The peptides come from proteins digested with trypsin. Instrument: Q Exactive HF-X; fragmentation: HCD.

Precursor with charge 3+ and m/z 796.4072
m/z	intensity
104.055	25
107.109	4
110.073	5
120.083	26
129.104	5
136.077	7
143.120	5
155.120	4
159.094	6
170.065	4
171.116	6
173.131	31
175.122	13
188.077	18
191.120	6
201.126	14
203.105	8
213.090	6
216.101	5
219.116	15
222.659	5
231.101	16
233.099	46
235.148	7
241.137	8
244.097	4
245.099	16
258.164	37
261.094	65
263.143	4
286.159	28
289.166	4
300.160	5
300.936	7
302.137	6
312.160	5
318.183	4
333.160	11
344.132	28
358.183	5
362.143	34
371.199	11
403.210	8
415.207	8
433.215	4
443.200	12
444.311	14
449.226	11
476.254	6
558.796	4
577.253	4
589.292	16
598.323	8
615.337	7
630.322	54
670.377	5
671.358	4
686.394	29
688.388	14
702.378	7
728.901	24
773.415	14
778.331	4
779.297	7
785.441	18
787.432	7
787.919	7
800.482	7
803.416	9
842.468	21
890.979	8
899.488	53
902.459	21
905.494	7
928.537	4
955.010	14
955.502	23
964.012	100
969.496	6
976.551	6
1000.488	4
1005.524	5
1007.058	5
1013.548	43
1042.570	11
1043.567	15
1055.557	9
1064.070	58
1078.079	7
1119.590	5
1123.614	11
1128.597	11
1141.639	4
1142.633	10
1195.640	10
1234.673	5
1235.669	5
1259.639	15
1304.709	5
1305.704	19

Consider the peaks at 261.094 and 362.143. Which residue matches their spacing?
The interval measures 101.049 and matches threonine (T), residue mass 101.048.

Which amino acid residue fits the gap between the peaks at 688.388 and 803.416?
Delta = 115.028; match: aspartate (D) (residue mass 115.027).

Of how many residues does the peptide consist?
Peptide length = 20 residues.

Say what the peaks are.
{"y(1)": 175.122, "y(3)": 444.311, "y(3)^2": 222.659, "y(5)": 688.388, "y(6)": 803.416, "y(9)^2": 558.796, "y(10)^2": 615.337, "y(12)^2": 728.901, "y(13)^2": 785.441, "y(14)^2": 842.468, "y(15)^2": 899.488, "y(16)^2": 964.012, "y(17)^2": 1013.548, "y(18)^2": 1064.070, "y(19)^2": 1128.597, "b(2)": 261.094, "b(3)": 362.143, "y(5)-H2O": 670.377, "y(5)-NH3": 671.358, "y(8)-NH3": 1000.488, "y(15)-NH3^2": 890.979, "y(16)-H2O^2": 955.010, "y(16)-NH3^2": 955.502, "y(18)-NH3^2": 1055.557, "y(19)-H2O^2": 1119.590, "b(3)-H2O": 344.132, "b(4)-H2O": 443.200, "a(2)": 233.099, "int. TV-CO": 173.131, "int. TV": 201.126, "int. ET-CO": 203.105, "int. ET-H2O": 213.090, "int. EN-CO": 216.101, "int. ET": 231.101, "int. EN": 244.097, "M immonium": 104.055}

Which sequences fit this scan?
1) METVENNINILVVDDEDRIR (prob. 0.90)
Probably mixed in: FANPM(ox)IEALWNNR (2+), giving b(2) 219.116, y(2) 289.166, b(3) 333.160, y(3) 403.210, b(5) 577.253, y(4) 589.292, y(5) 702.378, y(6) 773.415, y(7) 902.459, y(10) 1259.639